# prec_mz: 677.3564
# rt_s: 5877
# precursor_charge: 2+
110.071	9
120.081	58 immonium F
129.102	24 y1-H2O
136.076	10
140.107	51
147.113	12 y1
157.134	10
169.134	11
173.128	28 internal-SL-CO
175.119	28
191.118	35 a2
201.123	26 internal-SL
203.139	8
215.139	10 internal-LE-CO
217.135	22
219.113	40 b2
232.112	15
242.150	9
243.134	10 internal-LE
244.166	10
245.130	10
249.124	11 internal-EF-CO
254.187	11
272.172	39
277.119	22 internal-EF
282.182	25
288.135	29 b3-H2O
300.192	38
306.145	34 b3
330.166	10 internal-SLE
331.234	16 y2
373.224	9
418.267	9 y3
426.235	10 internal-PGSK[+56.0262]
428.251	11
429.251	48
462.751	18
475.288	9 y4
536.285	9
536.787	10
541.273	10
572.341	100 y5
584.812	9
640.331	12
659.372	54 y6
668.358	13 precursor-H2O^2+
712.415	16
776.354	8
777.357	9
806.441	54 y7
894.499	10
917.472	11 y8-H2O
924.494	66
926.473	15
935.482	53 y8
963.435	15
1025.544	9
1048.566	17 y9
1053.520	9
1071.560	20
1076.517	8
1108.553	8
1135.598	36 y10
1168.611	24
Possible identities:
1) FASLEFSPGSK[+56.0262]K	90%
Mods: propionylation on K11 | Monoisotopic mass: 1352.6976 Da | Intensity explained: 53% | Bond coverage: 10 of 11 | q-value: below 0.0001 | Source protein: ER membrane protein complex subunit 1 (EMC1, Q8N766) | Residues: 42-53 | Species: Homo sapiens | Precursor neutral mass: 1352.698 Da

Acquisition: Species in the dataset: Escherichia coli and Homo sapiens. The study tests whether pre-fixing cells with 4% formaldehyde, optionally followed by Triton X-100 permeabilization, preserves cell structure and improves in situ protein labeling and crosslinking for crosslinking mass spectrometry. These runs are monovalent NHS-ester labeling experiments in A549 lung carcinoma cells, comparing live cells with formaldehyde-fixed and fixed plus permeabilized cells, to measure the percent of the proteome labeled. Recorded for this sample: strain: A549; material: cells; treatment: no fixation; dose: 1 mM labeling reagent; time: 30 min labeling; medium: Ham's F-12K with 10% FBS. The protein sample was treated with trypsin for digestion. For these measurements the instrument was Orbitrap Eclipse and fragmentation was done by HCD.